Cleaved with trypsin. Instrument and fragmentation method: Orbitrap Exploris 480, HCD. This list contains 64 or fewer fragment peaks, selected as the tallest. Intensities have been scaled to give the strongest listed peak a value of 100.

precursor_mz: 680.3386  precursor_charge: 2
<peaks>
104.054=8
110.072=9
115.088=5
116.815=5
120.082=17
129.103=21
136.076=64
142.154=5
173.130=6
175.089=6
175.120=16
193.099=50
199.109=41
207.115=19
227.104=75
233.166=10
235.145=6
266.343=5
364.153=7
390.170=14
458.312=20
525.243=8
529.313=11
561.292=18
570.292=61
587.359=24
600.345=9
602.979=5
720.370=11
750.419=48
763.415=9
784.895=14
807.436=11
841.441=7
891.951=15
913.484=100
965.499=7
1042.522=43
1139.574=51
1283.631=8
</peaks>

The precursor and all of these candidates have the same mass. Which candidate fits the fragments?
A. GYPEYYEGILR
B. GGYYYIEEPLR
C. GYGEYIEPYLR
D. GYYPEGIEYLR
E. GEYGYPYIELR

A: GYPEYYEGILR. Matched b and y ions stand at 8 for A, 1 for B, 3 for C, 4 for D and 1 for E.

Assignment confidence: confident
Explained peaks: 136.076 imm Y; 175.120 y1; 193.099 a2; 199.109 int. PE-CO; 227.104 int. PE; 390.170 int. YPE; 458.312 y4; 561.292 y9-H2O++; 570.292 y9++; 587.359 y5; 750.419 y6; 913.484 y7; 1042.522 y8; 1139.574 y9